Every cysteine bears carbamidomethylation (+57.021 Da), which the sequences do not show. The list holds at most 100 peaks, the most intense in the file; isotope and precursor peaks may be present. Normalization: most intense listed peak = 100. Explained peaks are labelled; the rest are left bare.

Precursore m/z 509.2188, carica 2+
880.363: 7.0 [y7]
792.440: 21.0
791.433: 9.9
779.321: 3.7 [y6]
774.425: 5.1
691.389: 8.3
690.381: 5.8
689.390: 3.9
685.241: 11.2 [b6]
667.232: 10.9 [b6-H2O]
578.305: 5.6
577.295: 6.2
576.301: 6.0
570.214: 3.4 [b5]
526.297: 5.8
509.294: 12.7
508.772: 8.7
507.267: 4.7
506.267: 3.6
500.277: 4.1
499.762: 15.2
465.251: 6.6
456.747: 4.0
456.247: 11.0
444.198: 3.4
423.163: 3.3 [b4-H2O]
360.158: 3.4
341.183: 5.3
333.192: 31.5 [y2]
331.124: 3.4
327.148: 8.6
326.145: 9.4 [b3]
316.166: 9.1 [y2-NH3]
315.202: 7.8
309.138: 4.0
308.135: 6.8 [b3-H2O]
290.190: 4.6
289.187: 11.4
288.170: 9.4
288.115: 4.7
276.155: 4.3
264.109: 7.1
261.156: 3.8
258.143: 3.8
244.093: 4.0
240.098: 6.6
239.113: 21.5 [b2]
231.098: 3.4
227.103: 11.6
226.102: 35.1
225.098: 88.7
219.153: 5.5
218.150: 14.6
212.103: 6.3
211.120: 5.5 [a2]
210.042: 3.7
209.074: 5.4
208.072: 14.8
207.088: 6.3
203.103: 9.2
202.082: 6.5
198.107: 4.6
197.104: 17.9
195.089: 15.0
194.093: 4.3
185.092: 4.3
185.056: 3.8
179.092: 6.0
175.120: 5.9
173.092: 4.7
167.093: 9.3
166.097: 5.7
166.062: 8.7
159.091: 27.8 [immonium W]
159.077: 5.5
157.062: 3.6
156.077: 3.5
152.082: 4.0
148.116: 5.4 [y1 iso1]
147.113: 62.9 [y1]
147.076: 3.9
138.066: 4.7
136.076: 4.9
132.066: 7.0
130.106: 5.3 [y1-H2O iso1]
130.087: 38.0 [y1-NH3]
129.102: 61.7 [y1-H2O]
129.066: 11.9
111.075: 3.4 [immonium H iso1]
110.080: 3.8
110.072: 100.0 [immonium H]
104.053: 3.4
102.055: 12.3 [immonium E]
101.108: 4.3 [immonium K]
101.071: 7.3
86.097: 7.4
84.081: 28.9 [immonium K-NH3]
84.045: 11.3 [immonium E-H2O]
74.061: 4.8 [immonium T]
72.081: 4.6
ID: HTSDEDWK 0.99
PTMs: none
Molecular formula: C43H60N12O17
Monoisotopic mass: 1016.4199 Da
Share of listed intensity explained: 44%
Bond coverage: 6 of 7
Species: Caenorhabditis elegans
Precursor neutral mass: 1016.423 Da

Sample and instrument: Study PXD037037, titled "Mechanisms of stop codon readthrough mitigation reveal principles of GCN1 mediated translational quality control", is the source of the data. Species in the dataset: Caenorhabditis elegans and Homo sapiens. enzyme=trypsin. Spectra were recorded on Q Exactive HF using HCD fragmentation.